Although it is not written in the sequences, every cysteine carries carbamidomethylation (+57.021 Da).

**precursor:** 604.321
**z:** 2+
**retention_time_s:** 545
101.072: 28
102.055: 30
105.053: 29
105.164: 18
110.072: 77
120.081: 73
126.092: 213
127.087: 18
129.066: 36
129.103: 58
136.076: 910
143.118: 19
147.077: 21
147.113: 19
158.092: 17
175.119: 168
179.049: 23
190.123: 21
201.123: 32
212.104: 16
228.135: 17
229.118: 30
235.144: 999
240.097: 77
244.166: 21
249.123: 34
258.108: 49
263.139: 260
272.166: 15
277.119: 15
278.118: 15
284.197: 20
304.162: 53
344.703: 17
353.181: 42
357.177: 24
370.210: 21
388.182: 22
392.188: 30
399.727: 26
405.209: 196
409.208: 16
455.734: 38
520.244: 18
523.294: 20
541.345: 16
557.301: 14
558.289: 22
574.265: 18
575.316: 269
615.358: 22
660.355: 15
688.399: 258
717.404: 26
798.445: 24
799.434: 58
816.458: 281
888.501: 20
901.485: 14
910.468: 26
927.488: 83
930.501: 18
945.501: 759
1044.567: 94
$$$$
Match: YVEQLK[Acetyl]TER (confidence 99%)
Elemental formula: C53H86N14O18 | Monoisotopic mass: 1206.6245 Da | Explained intensity: 85% | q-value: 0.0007 | Protein match: Histidinol-phosphate aminotransferase (hisC, P16246) | Position in protein: 282-290 | Organism: Streptomyces coelicolor | Neutral mass: 1206.627 Da | Order not fixed by the main ion series: none
Fragment annotation: 175.119 is y1 | 304.162 is y2 | 405.209 is y3 | 575.316 is y4 | 688.399 is y5 | 344.703 is y5^2 | 816.458 is y6 | 945.501 is y7 | 1044.567 is y8 | 263.139 is b2 | 520.244 is b4 | 158.092 is y1-NH3 | 388.182 is y3-NH3 | 557.301 is y4-H2O | 558.289 is y4-NH3 | 798.445 is y6-H2O | 799.434 is y6-NH3 | 399.727 is y6-H2O^2 | 927.488 is y7-H2O | 235.144 is a2 | 201.123 is internal VE-CO | 229.118 is internal VE | 240.097 is internal EQ-H2O | 258.108 is internal EQ | 284.197 is internal LK[Acetyl] | 357.177 is internal VEQ | 101.072 is Imm-Q | 102.055 is Imm-E | 126.092 is Imm-K(ac)-NH3 | 136.076 is Imm-Y | 143.118 is Imm-K(ac)

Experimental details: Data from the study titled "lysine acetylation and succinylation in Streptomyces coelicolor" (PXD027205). Sample origin: Streptomyces coelicolor. Sample conditions: strain: M145; material: mycelium cells; medium: TSB with 50 mM glucose; time: log phase, 2 days. Protease for the digest: trypsin. The instrument was Q Exactive HF-X, and the fragmentation method was HCD.